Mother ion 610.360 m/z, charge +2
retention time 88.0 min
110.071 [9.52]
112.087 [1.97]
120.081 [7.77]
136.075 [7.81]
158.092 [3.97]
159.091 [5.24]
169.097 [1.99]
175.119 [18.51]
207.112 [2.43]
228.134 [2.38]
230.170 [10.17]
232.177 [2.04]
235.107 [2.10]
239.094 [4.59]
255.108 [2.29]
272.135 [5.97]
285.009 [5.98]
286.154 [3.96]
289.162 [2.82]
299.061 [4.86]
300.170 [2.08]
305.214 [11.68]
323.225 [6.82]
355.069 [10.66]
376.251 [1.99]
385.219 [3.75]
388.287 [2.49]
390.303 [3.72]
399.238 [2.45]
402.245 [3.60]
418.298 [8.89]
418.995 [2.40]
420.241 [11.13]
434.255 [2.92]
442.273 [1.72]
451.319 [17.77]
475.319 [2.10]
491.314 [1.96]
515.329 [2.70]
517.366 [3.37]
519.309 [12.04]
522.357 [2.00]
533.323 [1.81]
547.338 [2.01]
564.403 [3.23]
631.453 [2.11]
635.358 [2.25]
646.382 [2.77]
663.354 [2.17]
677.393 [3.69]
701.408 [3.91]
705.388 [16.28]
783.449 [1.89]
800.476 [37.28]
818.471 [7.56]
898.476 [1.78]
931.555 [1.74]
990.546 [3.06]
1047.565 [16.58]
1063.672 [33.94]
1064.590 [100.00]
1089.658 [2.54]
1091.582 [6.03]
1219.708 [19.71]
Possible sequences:
1. (tmtpro)-DVWILNR (secure, 99%)
Intensity explained: 36%; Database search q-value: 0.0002; Taxon: Mus musculus
Explained peaks: {"112.087": "R-NH3 immonium", "158.092": "y1-NH3", "159.091": "W immonium", "175.119": "y1", "272.135": "y2-NH3", "289.162": "y2", "305.214": "cleaved tag", "385.219": "y3-NH3", "399.238": "VWI internal", "402.245": "y3", "420.241": "b1", "491.314": "a2", "515.329": "y4", "519.309": "b2", "677.393": "a3", "701.408": "y5", "705.388": "b3", "783.449": "y6-NH3", "800.476": "y6", "818.471": "b4", "931.555": "b5", "1219.708": "precursor"}

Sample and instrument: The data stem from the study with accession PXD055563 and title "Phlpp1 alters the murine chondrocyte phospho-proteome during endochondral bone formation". The sample originates from Mus musculus. Sample details: material: chondrocytes; extract: total protein (unenriched); fraction: 10. Proteins were cut into peptides with trypsin. Analysis was carried out on Orbitrap Fusion Lumos.